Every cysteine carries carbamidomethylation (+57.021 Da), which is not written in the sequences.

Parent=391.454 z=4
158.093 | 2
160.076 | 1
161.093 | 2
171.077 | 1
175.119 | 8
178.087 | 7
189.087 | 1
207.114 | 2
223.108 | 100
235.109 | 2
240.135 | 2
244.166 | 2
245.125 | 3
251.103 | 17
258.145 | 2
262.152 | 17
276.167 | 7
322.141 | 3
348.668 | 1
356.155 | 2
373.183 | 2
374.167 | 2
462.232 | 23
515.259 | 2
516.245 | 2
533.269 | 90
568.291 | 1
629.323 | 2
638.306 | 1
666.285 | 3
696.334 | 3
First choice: VSTEEKQEEVKEK
Chance of being right: 0.60
Not ruled out: anything else 0.40
Precursor neutral mass: 1561.787 Da
Assigned peaks:
| m/z | ion |
|---|---|
| 258.15 | y2-H2O |
| 629.32 | y10-H2O^2 |

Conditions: Species: Bombyx mori. Conditions of this sample: material: whole animal; time: pupa, day 3 post-pupation; stage: pupa. For digestion, trypsin was used. Mass spectrometer Orbitrap Exploris 480, fragmentation HCD.